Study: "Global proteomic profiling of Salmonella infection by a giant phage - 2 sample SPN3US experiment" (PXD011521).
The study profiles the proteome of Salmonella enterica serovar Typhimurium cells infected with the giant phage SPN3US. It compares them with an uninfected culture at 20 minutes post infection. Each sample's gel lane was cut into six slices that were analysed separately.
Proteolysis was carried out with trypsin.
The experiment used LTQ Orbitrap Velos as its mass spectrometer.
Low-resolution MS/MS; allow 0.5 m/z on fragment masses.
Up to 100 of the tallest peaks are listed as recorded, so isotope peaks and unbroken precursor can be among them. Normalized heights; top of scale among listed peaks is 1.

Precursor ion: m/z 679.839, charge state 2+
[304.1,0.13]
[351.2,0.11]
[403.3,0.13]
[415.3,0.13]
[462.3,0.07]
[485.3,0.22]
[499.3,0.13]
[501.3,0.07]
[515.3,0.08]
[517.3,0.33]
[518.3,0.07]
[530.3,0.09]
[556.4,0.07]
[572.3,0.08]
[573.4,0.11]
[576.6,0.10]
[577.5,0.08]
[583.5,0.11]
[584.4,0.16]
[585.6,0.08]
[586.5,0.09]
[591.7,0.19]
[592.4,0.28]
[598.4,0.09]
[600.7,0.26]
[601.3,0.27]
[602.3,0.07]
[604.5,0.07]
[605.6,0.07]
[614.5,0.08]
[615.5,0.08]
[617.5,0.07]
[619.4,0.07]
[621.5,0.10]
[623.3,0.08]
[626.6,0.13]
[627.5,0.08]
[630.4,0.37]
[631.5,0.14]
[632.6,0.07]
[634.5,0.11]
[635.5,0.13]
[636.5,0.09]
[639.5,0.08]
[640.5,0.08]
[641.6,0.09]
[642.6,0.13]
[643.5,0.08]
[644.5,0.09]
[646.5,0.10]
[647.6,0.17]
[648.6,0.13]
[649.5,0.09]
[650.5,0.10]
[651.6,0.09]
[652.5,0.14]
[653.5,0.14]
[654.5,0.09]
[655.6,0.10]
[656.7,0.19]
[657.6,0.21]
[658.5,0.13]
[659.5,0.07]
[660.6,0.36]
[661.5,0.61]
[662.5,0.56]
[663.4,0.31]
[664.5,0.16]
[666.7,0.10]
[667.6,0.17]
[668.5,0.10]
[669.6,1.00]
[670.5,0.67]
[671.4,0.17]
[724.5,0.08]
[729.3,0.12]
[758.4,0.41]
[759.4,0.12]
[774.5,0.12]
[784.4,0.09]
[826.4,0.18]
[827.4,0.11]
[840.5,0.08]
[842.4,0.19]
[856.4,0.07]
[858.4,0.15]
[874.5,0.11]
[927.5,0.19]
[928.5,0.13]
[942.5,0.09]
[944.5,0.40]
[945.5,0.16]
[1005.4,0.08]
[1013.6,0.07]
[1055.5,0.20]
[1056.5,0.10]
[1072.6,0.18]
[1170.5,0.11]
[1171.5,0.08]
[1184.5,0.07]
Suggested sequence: SAQQWQLNVER
Confidence: high, 99%
Theoretical neutral mass: 1357.6739 Da; Cleavages seen: 8 of 10; Precursor neutral mass: 1357.663 Da; Stretches of unproven order: S1-Q3
Peak labels: 304.1 -> y2 +ER | 403.3 -> y3 +V | 517.3 -> y4 +N | 630.4 -> y5 +L | 758.4 -> y6 +Q | 944.5 -> y7 +W | 1072.6 -> y8 +Q | 415.3 -> b4 | 601.3 -> b5 +W | 729.3 -> b6 +Q | 842.4 -> b7 +L | 1055.5 -> b9 +NV | 1184.5 -> b10 +E | 499.3 -> y4-H2O | 927.5 -> y7-NH3 | 518.3 -> y4+i | 602.3 -> b5+i | 631.5 -> y5+i | 759.4 -> y6+i | 928.5 -> y7-NH3+i | 945.5 -> y7+i | 1056.5 -> b9+i